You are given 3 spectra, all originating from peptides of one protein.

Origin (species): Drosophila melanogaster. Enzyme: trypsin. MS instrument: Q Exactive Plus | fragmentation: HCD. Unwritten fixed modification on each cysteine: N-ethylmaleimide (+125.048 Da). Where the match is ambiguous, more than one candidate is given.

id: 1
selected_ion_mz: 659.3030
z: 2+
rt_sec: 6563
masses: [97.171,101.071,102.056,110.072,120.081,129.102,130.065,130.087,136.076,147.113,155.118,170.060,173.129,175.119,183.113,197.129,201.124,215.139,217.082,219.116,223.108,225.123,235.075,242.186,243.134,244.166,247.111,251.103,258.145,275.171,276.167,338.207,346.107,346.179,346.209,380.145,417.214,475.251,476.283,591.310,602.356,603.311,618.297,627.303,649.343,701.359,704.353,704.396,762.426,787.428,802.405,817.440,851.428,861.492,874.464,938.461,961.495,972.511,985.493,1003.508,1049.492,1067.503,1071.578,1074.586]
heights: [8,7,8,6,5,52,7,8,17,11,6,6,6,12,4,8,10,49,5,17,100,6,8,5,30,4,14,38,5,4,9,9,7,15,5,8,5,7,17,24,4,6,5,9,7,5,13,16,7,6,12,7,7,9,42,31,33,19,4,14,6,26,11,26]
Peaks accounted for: 102.056 (imm(E)) | 136.076 (imm(Y)) | 175.119 (y1) | 223.108 (a2) | 251.103 (b2) | 276.167 (y2) | 380.145 (b3) | 417.214 (y7-H2O 2+) | 476.283 (y4) | 591.310 (y5) | 627.303 (precursor-CH4SO 2+) | 704.396 (y6) | 787.428 (y7-CH4SO) | 851.428 (y7) | 938.461 (y8) | 1003.508 (y9-CH4SO) | 1049.492 (y9-H2O) | 1067.503 (y9)
Top candidate: SYESM(+15.99)LDSITR
Confidence: 99%
Probably mixed in: EILSGLTQEAQK (2+), giving 147.113 (y1) | 243.134 (b2) | 275.171 (y2) | 346.209 (y3) | 475.251 (y4) | 603.311 (y5) | 704.353 (y6) | 817.440 (y7) | 874.464 (y8) | 961.495 (y9) | 1074.586 (y10)

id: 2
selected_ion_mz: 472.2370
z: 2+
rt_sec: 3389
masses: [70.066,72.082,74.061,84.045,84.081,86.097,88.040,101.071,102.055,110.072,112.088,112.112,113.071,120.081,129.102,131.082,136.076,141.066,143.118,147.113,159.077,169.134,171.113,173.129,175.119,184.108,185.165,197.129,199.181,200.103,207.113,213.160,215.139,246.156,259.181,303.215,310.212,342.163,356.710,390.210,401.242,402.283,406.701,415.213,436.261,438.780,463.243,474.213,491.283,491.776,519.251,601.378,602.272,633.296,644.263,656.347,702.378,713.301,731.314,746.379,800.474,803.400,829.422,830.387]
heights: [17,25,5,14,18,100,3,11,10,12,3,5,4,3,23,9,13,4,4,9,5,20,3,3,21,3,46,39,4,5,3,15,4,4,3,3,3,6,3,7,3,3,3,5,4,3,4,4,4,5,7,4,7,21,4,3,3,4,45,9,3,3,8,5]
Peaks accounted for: 72.082 (imm(V)) | 84.045 (imm(E-H2O)) | 86.097 (imm(L/I)) | 101.071 (imm(Q)) | 102.055 (imm(E)) | 112.088 (imm(R-NH3)) | 175.119 (y1) | 185.165 (a2) | 213.160 (b2) | 246.156 (y2) | 474.213 (y3) | 602.272 (y4) | 713.301 (y5-H2O) | 731.314 (y5) | 830.387 (y6)
Top candidate: LVEQCAR
Confidence: 99%

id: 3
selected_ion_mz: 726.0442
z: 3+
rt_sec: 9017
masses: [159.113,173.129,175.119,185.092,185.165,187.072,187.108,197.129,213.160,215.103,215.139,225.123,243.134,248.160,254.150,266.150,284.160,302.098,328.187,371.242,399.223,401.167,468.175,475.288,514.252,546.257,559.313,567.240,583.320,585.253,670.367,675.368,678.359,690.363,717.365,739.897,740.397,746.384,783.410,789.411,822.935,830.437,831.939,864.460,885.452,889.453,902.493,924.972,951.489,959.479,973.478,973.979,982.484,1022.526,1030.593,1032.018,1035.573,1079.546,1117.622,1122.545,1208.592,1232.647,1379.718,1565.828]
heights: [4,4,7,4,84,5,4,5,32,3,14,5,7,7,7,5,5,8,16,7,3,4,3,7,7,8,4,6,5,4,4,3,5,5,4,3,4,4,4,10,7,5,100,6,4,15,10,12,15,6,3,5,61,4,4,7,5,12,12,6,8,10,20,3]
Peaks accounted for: 159.113 (int(SV-CO)) | 185.092 (int(PS)) | 185.165 (a2) | 187.072 (int(DA)) | 187.108 (int(SV)) | 197.129 (int(LT-H2O)) | 213.160 (b2) | 215.103 (int(VD)) | 215.139 (int(LT)) | 248.160 (y2) | 266.150 (int(PSV-H2O)) | 284.160 (int(PSV)) | 302.098 (int(DAD)) | 328.187 (b3) | 399.223 (b4) | 401.167 (int(VDAD)) | 475.288 (y4) | 514.252 (b5) | 546.257 (int(PSVFD)) | 559.313 (y10 2+) | 675.368 (y6) | 690.363 (y12 2+) | 739.897 (y13 2+) | 740.397 (y13 2+ M+1) | 783.410 (y14 2+) | 789.411 (y7) | 822.935 (y15-H2O 2+) | 831.939 (y15 2+) | 889.453 (y16 2+) | 902.493 (y8) | 924.972 (y17 2+) | 973.478 (y18-H2O 2+) | 973.979 (y18-NH3 2+) | 982.484 (y18 2+) | 1030.593 (y9) | 1032.018 (y19 2+) | 1117.622 (y10) | 1232.647 (y11) | 1379.718 (y12) | 1565.828 (y14)
Top candidate: LVDADPSVFDSKINAENLTK
Confidence: 99%

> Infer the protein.
Protein xmas (xmas, Q9U3V9).